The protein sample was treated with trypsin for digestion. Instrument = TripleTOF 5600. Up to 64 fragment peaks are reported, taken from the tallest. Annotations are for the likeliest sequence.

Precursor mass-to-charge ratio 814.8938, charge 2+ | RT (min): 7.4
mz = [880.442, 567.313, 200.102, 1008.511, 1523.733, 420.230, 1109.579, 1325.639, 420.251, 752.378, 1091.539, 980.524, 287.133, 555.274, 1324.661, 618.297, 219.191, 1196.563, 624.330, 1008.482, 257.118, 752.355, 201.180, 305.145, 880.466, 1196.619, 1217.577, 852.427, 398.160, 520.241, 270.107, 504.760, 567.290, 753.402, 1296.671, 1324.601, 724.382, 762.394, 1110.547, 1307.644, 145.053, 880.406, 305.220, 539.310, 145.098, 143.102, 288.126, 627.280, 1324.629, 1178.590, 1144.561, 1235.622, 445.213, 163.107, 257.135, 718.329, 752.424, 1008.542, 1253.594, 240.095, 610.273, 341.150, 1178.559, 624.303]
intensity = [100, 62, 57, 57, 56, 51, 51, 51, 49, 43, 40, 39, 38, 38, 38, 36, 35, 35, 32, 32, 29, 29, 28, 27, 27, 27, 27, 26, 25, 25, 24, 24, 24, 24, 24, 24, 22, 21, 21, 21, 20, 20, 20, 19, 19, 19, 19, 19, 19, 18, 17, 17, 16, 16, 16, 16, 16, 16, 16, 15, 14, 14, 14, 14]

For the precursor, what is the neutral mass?
1627.773 Da. Working: subtract the proton mass 1.00728 from the m/z, then multiply by 2.

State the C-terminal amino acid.
The residue is serine (S).

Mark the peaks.
287.133: y3-H2O
305.145: y3
520.241: y6
539.310: a2
567.313: b2
624.330: b3
752.378: b4
880.442: b5
1008.511: b6
1091.539: b7-H2O
1178.559: b8-H2O
1196.563: b8
1253.594: b9
1324.629: b10
1523.733: b12

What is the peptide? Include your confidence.
(itraq8)-DFGQQQTSGAQAS
Posterior probability: 0.99